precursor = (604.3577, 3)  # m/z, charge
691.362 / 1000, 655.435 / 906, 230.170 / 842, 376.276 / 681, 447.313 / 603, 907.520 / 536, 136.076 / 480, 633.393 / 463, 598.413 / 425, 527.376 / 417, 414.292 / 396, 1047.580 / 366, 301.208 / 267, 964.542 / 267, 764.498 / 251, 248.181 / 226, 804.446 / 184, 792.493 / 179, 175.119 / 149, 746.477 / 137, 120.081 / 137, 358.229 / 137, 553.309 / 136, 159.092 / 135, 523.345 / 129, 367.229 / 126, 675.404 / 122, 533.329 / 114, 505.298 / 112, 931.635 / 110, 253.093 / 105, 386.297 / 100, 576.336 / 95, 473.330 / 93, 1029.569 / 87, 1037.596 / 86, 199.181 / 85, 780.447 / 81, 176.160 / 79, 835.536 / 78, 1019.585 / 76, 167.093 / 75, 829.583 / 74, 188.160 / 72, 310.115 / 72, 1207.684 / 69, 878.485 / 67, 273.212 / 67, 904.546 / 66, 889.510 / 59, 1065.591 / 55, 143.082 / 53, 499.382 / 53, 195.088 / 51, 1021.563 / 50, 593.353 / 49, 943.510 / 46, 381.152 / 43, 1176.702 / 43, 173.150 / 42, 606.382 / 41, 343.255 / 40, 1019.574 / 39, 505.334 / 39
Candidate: [+229.1629]-AIIAGHDGTLWAK[+229.1629] (confidence 99%)
Precursor error: +0.3 ppm; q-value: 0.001; Measured neutral mass: 1810.051 Da
Labelled peaks:
691.362 / 1000 ?, 655.435 / 906 b5, 230.170 / 842 tag ion, 376.276 / 681 y1, 447.313 / 603 y2, 907.520 / 536 b7, 136.076 / 480 ?, 633.393 / 463 y3, 598.413 / 425 b4, 527.376 / 417 b3, 414.292 / 396 b2, 1047.580 / 366 b9-H2O, 301.208 / 267 b1, 964.542 / 267 b8, 764.498 / 251 a6, 248.181 / 226 ?, 804.446 / 184 ?, 792.493 / 179 b6, 175.119 / 149 ?, 746.477 / 137 y4, 120.081 / 137 ?, 358.229 / 137 ?, 553.309 / 136 ?, 159.092 / 135 imm. W, 523.345 / 129 ?, 367.229 / 126 ?, 675.404 / 122 ?, 533.329 / 114 ?, 505.298 / 112 ?, 931.635 / 110 ?, 253.093 / 105 internal HD, 386.297 / 100 a2, 576.336 / 95 ?, 473.330 / 93 ?, 1029.569 / 87 ?, 1037.596 / 86 a9, 199.181 / 85 ?, 780.447 / 81 ?, 176.160 / 79 ?, 835.536 / 78 ?, 1019.585 / 76 ?, 167.093 / 75 internal GH-CO, 829.583 / 74 ?, 188.160 / 72 ?, 310.115 / 72 internal GHD, 1207.684 / 69 ?, 878.485 / 67 ?, 273.212 / 67 a1, 904.546 / 66 y6, 889.510 / 59 b7-H2O, 1065.591 / 55 b9, 143.082 / 53 ?, 499.382 / 53 a3, 195.088 / 51 internal GH, 1021.563 / 50 ?, 593.353 / 49 ?, 943.510 / 46 ?, 381.152 / 43 internal AGHD, 1176.702 / 43 ?, 173.150 / 42 ?, 606.382 / 41 ?, 343.255 / 40 ?, 1019.574 / 39 y7, 505.334 / 39 ?

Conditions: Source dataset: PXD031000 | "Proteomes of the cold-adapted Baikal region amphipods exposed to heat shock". Conditions of this sample: organism: Eulimnogammarus cyaneus; material: whole body; mixed conditions: heat shock (24.6 °C, 24 h), control 6 °C before and after exposition, pooled reference. The peptides result from digestion with trypsin. The instrument was Q Exactive. Fragment m/z values are singly charged equivalents where a charge could be assigned, and as recorded otherwise.